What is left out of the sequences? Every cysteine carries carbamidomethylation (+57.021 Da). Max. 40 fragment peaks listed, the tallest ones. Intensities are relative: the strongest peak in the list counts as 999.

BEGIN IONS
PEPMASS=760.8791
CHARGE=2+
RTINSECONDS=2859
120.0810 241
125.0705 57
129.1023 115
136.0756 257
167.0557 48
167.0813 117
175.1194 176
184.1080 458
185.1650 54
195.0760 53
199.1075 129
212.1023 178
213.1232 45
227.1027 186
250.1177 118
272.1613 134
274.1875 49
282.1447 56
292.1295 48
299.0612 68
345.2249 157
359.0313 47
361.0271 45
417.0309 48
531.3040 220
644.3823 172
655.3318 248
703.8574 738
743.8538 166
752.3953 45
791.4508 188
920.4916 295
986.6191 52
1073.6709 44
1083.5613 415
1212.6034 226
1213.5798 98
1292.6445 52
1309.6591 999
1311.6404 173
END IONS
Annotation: 120.0810 = imm F, 136.0756 = imm Y, 175.1194 = y1, 184.1080 = a2, 195.0760 = b2-NH3, 199.1075 = internal-PE-CO, 212.1023 = b2, 227.1027 = internal-PE, 292.1295 = b3-NH3, 345.2249 = y3, 531.3040 = y4, 644.3823 = y5, 655.3318 = y10++, 703.8574 = y11++, 791.4508 = y6, 920.4916 = y7, 1083.5613 = y8, 1212.6034 = y9, 1292.6445 = y10-NH3, 1309.6591 = y10
Possible peptides:
1) NPPEYEFLWGLR (99%)
Mods: none; Chemical formula: C73H101N17O19; Mass error: -1.5 ppm; Intensity explained: 78%; Measured neutral mass: 1519.744 Da; Order not fixed by the main ion series: G10-L11

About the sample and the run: Sample species: Homo sapiens. Experimental condition: run type: fraction series; strain: MHCC97H; material: cells; health: hepatocellular carcinoma; method: Q Exactive, data-dependent LC-MS/MS; fraction: fraction 11. Fragmentation by HCD.